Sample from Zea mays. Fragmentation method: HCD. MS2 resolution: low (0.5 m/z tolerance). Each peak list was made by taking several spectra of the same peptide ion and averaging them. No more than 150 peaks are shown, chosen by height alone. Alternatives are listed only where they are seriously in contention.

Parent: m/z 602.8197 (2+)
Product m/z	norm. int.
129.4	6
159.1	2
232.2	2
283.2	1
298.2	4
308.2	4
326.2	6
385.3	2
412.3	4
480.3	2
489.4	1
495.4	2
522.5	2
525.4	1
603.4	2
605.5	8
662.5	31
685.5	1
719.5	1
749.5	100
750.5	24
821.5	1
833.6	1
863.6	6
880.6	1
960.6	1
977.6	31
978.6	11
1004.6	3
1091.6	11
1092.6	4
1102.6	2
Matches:
- INDISGYLPGR [0.99]
Elemental formula: C53H85N15O17 | Monoisotopic mass: 1203.6248 Da | Cleavages seen: 6 of 10
Annotated peaks:
749.5 y7
977.6 y9
662.5 y6
750.5 y7 13C
1091.6 y10
978.6 y9 13C
605.5 y5
326.2 b3-NH3
1092.6 y10 13C
232.2 y2
525.4 b5-H2O